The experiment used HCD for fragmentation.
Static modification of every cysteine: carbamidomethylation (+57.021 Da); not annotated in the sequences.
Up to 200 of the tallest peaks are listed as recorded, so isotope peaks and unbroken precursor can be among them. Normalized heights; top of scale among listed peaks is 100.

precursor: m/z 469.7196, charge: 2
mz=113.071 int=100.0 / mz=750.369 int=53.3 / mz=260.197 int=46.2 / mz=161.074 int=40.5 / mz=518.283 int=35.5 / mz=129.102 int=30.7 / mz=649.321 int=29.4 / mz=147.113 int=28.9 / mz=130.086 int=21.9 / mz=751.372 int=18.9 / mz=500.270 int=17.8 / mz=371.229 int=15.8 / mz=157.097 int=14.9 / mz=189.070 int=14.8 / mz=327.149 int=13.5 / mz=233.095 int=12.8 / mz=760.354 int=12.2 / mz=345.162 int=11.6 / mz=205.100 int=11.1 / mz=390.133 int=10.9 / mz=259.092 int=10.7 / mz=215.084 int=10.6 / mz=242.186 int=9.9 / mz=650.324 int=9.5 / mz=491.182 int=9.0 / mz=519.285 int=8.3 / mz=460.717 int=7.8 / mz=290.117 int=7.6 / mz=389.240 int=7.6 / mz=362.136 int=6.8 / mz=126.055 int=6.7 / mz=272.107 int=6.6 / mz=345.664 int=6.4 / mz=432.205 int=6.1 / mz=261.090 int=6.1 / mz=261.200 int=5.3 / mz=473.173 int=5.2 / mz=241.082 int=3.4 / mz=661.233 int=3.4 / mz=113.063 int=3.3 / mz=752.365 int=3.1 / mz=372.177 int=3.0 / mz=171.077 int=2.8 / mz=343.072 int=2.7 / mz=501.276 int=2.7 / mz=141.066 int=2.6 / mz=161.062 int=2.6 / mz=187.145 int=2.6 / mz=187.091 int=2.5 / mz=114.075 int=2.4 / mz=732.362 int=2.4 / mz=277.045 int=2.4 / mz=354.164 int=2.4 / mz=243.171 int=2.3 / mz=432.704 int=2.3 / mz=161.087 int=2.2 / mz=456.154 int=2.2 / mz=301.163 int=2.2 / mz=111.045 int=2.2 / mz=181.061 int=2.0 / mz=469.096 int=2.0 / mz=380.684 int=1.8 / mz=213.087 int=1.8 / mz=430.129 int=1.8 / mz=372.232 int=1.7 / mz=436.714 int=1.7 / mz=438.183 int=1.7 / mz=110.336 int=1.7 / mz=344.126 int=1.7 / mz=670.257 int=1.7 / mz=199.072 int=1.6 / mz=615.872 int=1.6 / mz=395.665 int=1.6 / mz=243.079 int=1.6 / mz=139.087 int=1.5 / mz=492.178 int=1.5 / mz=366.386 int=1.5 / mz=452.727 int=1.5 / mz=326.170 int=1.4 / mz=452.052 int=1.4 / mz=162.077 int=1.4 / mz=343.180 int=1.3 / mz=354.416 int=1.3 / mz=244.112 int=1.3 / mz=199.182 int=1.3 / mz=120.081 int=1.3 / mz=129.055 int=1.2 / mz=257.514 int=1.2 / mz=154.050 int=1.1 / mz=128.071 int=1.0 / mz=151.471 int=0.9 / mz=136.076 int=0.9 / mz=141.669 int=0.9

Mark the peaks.
y1 147.11 | y2 260.20 | y3 389.24 | y4 518.28 | y5 649.32 | y6 750.37 | b2 189.07 | b3 290.12 | y1-H2O 129.10 | y1-NH3 130.09 | y2-H2O 242.19 | y2-NH3 243.17 | y3-H2O 371.23 | y4-H2O 500.27 | y6-H2O 732.36 | y7-H2O(2+) 432.21 | b3-H2O 272.11 | b6-H2O 661.23 | a2 161.07 | precursor-H2O(2+) 460.72 | MT-CO internal 205.10 | MT-H2O internal 215.08 | MT internal 233.10 | EE-H2O internal 241.08 | ME-H2O internal 243.08 | EE internal 259.09 | ME internal 261.09 | TME-H2O internal 344.13 | EEL-H2O internal 354.16 | TME internal 362.14 | EEL internal 372.18 | MEE internal 390.13 | TMEE internal 491.18 | a2+i 162.08 | y2+i 261.20 | y3-H2O+i 372.23 | y7-H2O(2+)+i 432.70 | y4-H2O+i 501.28 | y4+i 519.29 | y5+i 650.32 | y6+i 751.37

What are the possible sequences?
GMTMEELK (confidence 99%)

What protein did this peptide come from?
C4b-binding protein beta chain (C4BPB, P20851), residues 230 to 237.

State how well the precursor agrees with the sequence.
The error is -0.3 ppm, given a calculated m/z of 469.7197.

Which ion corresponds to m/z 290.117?
m/z 290.117 represents b3, namely the first 3 residues (GMT), charge 1+.

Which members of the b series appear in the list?
b2 and b3.